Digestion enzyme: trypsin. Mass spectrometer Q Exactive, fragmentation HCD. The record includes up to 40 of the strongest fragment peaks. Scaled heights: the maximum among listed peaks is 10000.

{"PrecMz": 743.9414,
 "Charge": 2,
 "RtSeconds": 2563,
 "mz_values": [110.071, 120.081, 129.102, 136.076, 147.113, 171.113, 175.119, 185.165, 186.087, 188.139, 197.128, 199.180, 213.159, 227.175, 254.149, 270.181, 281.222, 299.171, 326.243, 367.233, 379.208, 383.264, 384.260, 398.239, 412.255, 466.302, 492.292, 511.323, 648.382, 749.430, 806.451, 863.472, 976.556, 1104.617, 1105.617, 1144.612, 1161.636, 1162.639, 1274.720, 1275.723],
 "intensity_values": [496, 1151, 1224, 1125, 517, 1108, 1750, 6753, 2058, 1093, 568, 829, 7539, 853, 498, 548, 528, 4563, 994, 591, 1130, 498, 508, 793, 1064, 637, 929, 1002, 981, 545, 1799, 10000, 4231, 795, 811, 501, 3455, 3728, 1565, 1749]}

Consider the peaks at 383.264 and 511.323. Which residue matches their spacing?
The separation is 128.059, consistent with glutamine (Q) at residue mass 128.059.

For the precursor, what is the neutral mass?
The expression (m/z − 1.00728) × 2 evaluates to 1485.868 Da.

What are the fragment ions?
175.119 = y1; 379.208 = y3; 492.292 = y4; 648.382 = y6; 749.430 = y7; 806.451 = y8; 863.472 = y9; 976.556 = y10; 1104.617 = y11; 1161.636 = y12; 1274.720 = y13; 213.159 = b2; 326.243 = b3; 383.264 = b4; 511.323 = b5; 1144.612 = y12-NH3; 185.165 = a2; 171.113 = int(LG); 186.087 = int(GQ); 199.180 = int(LL-CO); 227.175 = int(LL); 270.181 = int(GVL); 299.171 = int(LGQ); 412.255 = int(LLGQ); 120.081 = Imm-F; 1105.617 = y11 13C; 1162.639 = y12 13C; 1275.723 = y13 13C

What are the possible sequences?
VLLGQIGGTGVLGFR (secure, 99%)